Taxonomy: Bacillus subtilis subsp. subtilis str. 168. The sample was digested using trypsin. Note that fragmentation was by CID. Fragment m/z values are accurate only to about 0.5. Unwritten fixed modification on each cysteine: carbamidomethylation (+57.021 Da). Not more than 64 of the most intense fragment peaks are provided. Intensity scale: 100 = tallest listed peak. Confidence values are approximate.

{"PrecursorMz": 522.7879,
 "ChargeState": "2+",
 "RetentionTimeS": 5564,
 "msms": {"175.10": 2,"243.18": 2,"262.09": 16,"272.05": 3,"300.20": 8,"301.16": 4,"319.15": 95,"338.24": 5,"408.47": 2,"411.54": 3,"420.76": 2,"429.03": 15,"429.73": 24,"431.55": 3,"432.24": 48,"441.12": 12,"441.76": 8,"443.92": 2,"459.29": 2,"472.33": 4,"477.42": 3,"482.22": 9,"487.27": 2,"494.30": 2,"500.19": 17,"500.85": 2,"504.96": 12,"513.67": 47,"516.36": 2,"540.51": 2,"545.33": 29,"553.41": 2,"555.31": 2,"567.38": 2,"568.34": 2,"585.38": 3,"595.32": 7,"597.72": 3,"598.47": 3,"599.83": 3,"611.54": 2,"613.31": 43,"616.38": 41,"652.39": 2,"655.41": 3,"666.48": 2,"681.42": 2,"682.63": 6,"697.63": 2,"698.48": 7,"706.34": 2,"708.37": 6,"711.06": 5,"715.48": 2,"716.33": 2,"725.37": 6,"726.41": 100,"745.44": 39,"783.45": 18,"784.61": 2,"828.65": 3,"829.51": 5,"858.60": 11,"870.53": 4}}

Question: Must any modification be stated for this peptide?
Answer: None.

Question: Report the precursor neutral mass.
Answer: 1043.561 Da; that is (m/z − 1.00728) times 2.

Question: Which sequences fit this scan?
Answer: ADIEALLGSR - confident, 99%

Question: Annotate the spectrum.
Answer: y1 at 175.10; y2 at 262.09; a3 at 272.05; b3 at 300.20; y3 at 319.15; y8++ at 429.73; y4 at 432.24; b5-H2O at 482.22; y9++ at 487.27; b5 at 500.19; precursor-H2O++ at 513.67; y5 at 545.33; b6-H2O at 595.32; b6 at 613.31; y6 at 616.38; b7-H2O at 708.37; b7 at 726.41; y7 at 745.44; b8 at 783.45; b8 M+1 at 784.61; y8 at 858.60; b9 at 870.53

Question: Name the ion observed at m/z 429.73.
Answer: The m/z 429.73 peak is y8++, meaning the last 8 residues (IEALLGSR), charge 2+.